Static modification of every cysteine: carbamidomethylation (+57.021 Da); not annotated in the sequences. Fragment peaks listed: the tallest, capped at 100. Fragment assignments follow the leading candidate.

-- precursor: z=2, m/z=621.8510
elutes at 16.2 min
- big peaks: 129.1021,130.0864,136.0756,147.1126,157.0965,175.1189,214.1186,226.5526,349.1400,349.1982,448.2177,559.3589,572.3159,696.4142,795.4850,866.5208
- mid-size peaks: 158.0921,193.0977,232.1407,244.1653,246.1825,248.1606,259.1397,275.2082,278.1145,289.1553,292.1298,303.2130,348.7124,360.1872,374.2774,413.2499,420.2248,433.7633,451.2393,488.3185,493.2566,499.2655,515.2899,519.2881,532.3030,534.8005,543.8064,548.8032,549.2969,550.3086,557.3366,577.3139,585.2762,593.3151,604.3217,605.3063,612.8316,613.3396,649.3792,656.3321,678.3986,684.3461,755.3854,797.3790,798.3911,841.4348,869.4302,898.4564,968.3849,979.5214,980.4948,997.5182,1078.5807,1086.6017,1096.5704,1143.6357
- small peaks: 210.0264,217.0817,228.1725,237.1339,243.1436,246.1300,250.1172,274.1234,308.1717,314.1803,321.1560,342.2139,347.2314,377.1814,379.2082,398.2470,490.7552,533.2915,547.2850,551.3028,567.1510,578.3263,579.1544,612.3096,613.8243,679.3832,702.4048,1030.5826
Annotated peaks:
- 147.1126: y1+ +K
- 246.1825: y2+ +V
- 374.2774: y3+ +K
- 488.3185: y4+ +N
- 559.3589: y5+ +A
- 696.4142: y6+ +H
- 348.7124: y6++
- 795.4850: y7+ +V
- 398.2470: y7++
- 866.5208: y8+ +A
- 433.7633: y8++
- 515.2899: y9++ +Y
- 1086.6017: y10+ +G
- 543.8064: y10++
- 1143.6357: y11+ +G
- 572.3159: y11++
- 157.0965: b2+ +VG
- 214.1186: b3+ +G
- 377.1814: b4+ +Y
- 448.2177: b5+ +A
- 547.2850: b6+ +V
- 684.3461: b7+ +H
- 755.3854: b8+ +A
- 869.4302: b9+ +N
- 997.5182: b10+ +K
- 499.2655: b10++
- 1096.5704: b11+ +V
- 548.8032: b11++
- 130.0864: y1-NH3+
- 228.1725: y2-H2O+
- 679.3832: y6-NH3+
- 979.5214: b10-H2O+
- 980.4948: b10-NH3+
- 490.7552: b10-NH3++
- 1078.5807: b11-H2O+
- 129.1021: a2+
- 420.2248: a5+
- 841.4348: a9+
- 613.3396: precursor-NH3++
- 237.1339: VH internal
- 243.1436: NK internal
- 278.1145: GGY internal
- 292.1298: GYA internal
- 308.1717: AVH internal
- 314.1803: ANK internal
- 342.2139: NKV internal
- 379.2082: AVHA internal
- 413.2499: ANKV internal
- 451.2393: HANK internal
- 136.0756: imm Y
ID: VGGYAVHANKVK (very strong)
Modified residues: none
Intensity explained: 66%
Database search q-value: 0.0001
From protein: Thioredoxin reductase (Ferpe_0870, H9UBU1)
Location: 190-201
Organism: Fervidobacterium pennivorans

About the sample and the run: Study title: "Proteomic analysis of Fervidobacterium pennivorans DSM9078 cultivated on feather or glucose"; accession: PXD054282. Sample organism: Fervidobacterium pennivorans DSM 9078. Sample conditions: strain: DSM 9078; genome: CP003260. Proteolysis: trypsin. Acquisition was done on Orbitrap Exploris 480.